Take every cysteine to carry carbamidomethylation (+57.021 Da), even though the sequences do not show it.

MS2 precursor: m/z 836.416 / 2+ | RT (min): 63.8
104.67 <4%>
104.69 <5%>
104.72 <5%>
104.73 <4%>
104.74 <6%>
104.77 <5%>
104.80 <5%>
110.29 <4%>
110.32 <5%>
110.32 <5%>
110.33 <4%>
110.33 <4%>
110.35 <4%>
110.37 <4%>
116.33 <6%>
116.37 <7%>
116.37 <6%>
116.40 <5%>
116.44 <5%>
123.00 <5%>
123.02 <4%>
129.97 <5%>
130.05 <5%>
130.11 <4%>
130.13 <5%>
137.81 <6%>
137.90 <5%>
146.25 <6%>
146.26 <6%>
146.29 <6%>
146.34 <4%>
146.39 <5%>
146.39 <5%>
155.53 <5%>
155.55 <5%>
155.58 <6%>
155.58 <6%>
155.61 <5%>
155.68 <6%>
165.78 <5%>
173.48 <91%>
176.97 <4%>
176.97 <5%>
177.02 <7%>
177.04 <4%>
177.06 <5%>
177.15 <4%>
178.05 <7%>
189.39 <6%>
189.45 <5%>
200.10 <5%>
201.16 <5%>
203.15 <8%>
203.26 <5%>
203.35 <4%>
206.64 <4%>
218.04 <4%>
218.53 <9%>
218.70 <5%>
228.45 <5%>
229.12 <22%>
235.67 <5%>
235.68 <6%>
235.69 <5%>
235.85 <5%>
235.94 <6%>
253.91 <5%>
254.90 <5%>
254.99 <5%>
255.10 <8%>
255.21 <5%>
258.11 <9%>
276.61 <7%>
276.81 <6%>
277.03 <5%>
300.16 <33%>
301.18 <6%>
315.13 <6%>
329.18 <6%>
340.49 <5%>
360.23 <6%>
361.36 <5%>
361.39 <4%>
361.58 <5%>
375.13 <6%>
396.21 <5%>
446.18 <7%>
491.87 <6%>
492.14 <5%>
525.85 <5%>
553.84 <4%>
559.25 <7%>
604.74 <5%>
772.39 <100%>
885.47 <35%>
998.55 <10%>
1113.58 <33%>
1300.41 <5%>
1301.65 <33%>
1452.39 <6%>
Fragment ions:
y4: 360.23
y8: 772.39
y9: 885.47
y10: 998.55
y11: 1113.58
y13: 1301.65
b2: 229.12
b3: 300.16
b6: 559.25
int AAG: 200.10
int DAA: 258.11
int DAAG: 315.13
int AGMD: 375.13
Ranking:
1. IDAAGMDILPAEDAAAK | high, 99%
Modifications: none
Calculated mass: 1670.8185 Da
Share of listed intensity explained: 36%
Precursor neutral mass: 1670.817 Da

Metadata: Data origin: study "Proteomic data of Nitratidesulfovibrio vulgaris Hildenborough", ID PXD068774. The sample originates from Nitratidesulfovibrio vulgaris str. Hildenborough. Recorded for this sample: strain: Hildenborough DSM 644; material: whole cell pellet; treatment: no sulfamethoxazole; dose: 0 µM; medium: hydrogen, acetate, sulfate; time: day 31, late stationary phase; extract: tryptic digest of crude extract. Enzyme: trypsin. The spectra come from Orbitrap Fusion, and fragmentation was by HCD.